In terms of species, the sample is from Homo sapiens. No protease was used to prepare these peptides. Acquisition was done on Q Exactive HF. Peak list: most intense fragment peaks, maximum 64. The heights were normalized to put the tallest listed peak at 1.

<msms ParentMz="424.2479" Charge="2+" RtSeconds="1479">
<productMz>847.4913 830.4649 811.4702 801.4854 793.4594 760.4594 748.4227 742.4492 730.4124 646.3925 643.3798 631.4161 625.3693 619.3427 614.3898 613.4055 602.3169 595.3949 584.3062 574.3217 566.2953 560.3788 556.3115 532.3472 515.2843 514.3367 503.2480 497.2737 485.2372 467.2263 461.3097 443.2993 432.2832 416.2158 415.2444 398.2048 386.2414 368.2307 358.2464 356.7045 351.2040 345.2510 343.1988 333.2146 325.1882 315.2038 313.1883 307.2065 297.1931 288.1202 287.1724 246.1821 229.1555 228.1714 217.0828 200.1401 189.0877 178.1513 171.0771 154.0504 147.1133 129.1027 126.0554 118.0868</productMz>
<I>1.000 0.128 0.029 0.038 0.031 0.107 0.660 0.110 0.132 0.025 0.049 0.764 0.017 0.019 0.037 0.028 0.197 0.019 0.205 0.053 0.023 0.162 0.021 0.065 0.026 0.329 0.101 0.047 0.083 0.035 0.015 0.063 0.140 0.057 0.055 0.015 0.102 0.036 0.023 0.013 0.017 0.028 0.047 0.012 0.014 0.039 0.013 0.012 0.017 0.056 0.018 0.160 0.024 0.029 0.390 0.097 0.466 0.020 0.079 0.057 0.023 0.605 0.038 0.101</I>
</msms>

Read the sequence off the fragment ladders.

Charge 2+ and m/z 424.2479 put the neutral mass of the precursor at 846.481 Da.

We read the y series from the C-terminus, starting from water plus a proton (19.018):
y1 118.0868: +99.0690 = V
y2 246.1821: +128.0953 = K
y3 345.2510: +99.0689 = V
y4 432.2832: +87.0322 = S
y5 560.3788: +128.0956 = K
y6 631.4161: +71.0373 = A
y7 760.4594: +129.0433 = E
Mass difference, last y ion to MH+: 87.03 = S

The b ladder begins at 1.007 (a proton) and is read from the N-terminus:
b2 217.0828: +216.0755 = possibly C + L/I, or D + T, or E + S (order not shown)
b3 288.1202: +71.0374 = A
b4 416.2158: +128.0956 = K
b5 503.2480: +87.0322 = S
b6 602.3169: +99.0689 = V
b7 730.4124: +128.0955 = K
From the last b ion to the whole peptide (MH+, less water): 99.07 = V

The sequence assigned to this spectrum is SEAKSVKV, and its computed mass is 846.481 Da.

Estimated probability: 99%
Assigned peaks: y1 at 118.0868, y2 at 246.1821, y3 at 345.2510, y4 at 432.2832, y5 at 560.3788, y6 at 631.4161, y7 at 760.4594, b2 at 217.0828, b3 at 288.1202, b4 at 416.2158, b5 at 503.2480, b6 at 602.3169, b7 at 730.4124, y2-H2O at 228.1714, y2-NH3 at 229.1555, y6-H2O at 613.4055, y6-NH3 at 614.3898, y6-H2O²⁺ at 307.2065, y7-H2O at 742.4492, b4-H2O at 398.2048, b5-H2O at 485.2372, b6-H2O at 584.3062, b7-H2O²⁺ at 356.7045, a2 at 189.0877, a6 at 574.3217, p-H2O²⁺ at 415.2444, p at 847.4913, AK internal at 200.1401, AKS internal at 287.1724, KSV-H2O internal at 297.1931, KSV internal at 315.2038, AKSV internal at 386.2414, KSVK internal at 443.2993